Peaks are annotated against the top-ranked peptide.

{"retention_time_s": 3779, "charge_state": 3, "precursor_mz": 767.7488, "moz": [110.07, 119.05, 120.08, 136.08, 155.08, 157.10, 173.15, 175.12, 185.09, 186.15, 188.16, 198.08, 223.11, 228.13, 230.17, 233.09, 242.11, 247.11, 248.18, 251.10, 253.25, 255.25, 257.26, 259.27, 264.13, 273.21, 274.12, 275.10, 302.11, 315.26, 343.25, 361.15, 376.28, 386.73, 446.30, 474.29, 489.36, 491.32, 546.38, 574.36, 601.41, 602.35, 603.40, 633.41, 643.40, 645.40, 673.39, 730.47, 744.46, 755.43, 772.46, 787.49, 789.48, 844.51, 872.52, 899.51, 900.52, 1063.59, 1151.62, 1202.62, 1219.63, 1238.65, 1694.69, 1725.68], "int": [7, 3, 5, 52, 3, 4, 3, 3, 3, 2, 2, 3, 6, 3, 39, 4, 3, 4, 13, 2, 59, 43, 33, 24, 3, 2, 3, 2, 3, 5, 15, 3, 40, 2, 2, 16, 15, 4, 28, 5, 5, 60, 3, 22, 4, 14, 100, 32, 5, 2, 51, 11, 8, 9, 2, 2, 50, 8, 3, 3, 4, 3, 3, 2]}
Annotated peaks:
m/z 376.28: y1 +K(tmt)
m/z 489.36: y2 +L
m/z 546.38: y3 +G
m/z 633.41: y4 +S
m/z 730.47: y5 +P
m/z 787.49: y6 +G
m/z 844.51: y7 +G
m/z 1151.62: y10 +SYG
m/z 1238.65: y11 +S
m/z 343.25: b1 +(tmt)-L
m/z 474.29: b2 +M
m/z 602.35: b3 +Q
m/z 673.39: b4 +A
m/z 772.46: b5 +V
m/z 900.52: b6 +Q
m/z 1063.59: b7 +Y
m/z 755.43: b5-NH3
m/z 1219.63: b9-H2O
m/z 315.26: a1
m/z 446.30: a2
m/z 574.36: a3
m/z 645.40: a4
m/z 744.46: a5
m/z 872.52: a6
m/z 155.08: GP internal
m/z 157.10: PS-CO internal
m/z 185.09: PS internal
m/z 223.11: YS-CO internal
m/z 228.13: VQ internal
m/z 233.09: YS-H2O internal
m/z 242.11: GPS internal
m/z 251.10: YS internal
m/z 136.08: immonium Y
m/z 230.17: whole tag
Interpretation: (tmt)-LMQAVQYSSYGGGPSGLK(tmt) (very high)
Modifications: a TMT 6/10/11-plex tag on the N-terminus and a TMT 6/10/11-plex tag on K18 | Mass error: +0.2 ppm | Intensity explained: 71% | Bond coverage: 15 of 17 | Taxon: Pisum sativum

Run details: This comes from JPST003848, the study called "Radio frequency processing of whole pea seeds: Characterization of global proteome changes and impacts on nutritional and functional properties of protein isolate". The sample analysed here came from Lathyrus oleraceus subsp. oleraceus. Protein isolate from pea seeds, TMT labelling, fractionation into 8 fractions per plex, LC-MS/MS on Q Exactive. Conditions of this sample: material: seed protein isolate. The enzyme used for digestion was trypsin. Instrument = Q Exactive.